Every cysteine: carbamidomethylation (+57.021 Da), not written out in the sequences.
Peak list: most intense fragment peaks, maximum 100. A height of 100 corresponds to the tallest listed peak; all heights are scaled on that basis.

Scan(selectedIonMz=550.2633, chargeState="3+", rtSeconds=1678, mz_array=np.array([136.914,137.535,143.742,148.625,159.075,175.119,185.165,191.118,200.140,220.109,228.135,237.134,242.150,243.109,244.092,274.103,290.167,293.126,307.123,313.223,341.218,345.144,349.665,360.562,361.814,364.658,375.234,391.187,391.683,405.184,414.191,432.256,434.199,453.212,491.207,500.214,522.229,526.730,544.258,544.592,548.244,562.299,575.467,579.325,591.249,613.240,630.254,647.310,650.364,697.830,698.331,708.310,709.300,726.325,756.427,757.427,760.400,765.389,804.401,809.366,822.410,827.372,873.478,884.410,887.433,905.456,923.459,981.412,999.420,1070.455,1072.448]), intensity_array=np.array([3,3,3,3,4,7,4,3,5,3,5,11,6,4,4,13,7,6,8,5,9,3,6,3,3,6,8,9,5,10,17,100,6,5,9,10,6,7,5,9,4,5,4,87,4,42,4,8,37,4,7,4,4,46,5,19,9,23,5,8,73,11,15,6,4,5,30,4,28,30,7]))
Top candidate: VHSECLTGDAFGSLR (98%)
PTMs: only the fixed ones; Formula: C69H109N21O24S; Precursor mass error: +0.3 ppm; Cleavages seen: 11 of 14; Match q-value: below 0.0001; Source protein: Riboflavin biosynthesis protein RibBA (ribBA, A0A0D8FSS6); Position in protein: 256-270; Observed mass: 1647.768 Da; Residues the ladder does not order: V1-H2, S3-E4, S13-L14
Identified fragments:
* 432.256 = y4
* 579.325 = y5
* 822.410 = y8
* 726.325 = b6
* 613.240 = b5
* 650.364 = y6
* 1070.455 = b10
* 923.459 = y9
* 999.420 = b9
* 765.389 = y7
* 414.191 = b7²⁺
* 274.103 = internal-TGD
* 237.134 = b2
* 827.372 = b7
* 405.184 = b7-H2O²⁺
* 500.214 = b9²⁺
* 491.207 = b9-H2O²⁺
* 544.592 = parent-NH3³⁺
* 375.234 = y3
* 809.366 = b7-H2O
* 307.123 = b5²⁺
* 698.331 = a6
* 290.167 = y5²⁺
* 526.730 = b10-H2O²⁺
* 175.119 = y1
* 562.299 = y5-NH3
* 544.258 = parent-H2O³⁺
* 453.212 = b4
* 905.456 = y9-H2O
* 804.401 = y8-H2O
* 244.092 = internal-GDA
* 159.075 = internal-TG
* 708.310 = b6-H2O
* 981.412 = b9-H2O

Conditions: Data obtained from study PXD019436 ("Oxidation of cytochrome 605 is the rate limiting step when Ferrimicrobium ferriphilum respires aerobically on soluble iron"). Sample source (organism): Ferrimicrobium acidiphilum DSM 19497. enzyme=trypsin. Mass spectrometer Orbitrap Fusion, fragmentation HCD.